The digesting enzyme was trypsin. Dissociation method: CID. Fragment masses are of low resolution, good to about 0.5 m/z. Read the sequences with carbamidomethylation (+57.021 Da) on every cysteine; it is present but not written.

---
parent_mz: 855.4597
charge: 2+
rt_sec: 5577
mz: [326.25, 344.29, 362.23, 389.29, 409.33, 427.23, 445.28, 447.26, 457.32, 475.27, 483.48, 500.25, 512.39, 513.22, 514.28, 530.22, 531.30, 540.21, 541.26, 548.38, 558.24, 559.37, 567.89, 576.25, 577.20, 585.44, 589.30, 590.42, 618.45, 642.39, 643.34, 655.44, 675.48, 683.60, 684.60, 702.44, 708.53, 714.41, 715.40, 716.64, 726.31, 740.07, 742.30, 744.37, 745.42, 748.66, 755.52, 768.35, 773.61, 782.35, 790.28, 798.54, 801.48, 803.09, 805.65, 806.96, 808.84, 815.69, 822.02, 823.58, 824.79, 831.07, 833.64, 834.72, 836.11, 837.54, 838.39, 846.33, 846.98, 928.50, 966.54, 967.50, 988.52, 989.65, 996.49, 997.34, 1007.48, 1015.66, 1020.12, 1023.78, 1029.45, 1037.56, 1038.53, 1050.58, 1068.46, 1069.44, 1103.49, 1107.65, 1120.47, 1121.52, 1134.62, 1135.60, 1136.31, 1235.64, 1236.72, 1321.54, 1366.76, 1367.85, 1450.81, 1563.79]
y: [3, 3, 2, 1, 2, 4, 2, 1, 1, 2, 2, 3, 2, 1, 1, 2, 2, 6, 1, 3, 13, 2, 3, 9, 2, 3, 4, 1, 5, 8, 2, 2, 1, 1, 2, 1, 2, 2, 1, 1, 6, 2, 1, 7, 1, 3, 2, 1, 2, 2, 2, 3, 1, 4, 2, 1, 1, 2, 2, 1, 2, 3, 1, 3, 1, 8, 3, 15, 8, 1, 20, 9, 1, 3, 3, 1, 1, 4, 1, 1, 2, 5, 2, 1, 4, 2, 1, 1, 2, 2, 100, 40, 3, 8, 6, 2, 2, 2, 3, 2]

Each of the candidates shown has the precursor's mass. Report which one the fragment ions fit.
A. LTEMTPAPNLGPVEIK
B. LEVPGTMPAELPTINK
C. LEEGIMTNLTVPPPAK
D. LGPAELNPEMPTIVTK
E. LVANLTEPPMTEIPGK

The answer is LTEMTPAPNLGPVEIK, option A. Matches among the b and y ions: 23 for A, 5 for B, 4 for C, 3 for D and 3 for E.

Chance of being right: 99%
Peak annotations:
326.25,b3-H2O+
344.29,b3+
548.38,a5+
558.24,b5-H2O+
559.37,b5-H2O+ isotope
567.89,y11++
576.25,b5+
577.20,b5+ isotope
585.44,y5+
618.45,y12++
642.39,y6+
643.34,y6+ isotope
726.31,b7-H2O+
744.37,b7+
745.42,b7+ isotope
846.33,prec-H2O++
966.54,y9+
967.50,y9+ isotope
1037.56,y10+
1038.53,y10+ isotope
1068.46,b10+
1069.44,b10+ isotope
1134.62,y11+
1135.60,y11+ isotope
1235.64,y12+
1236.72,y12+ isotope
1321.54,b13+
1450.81,b14+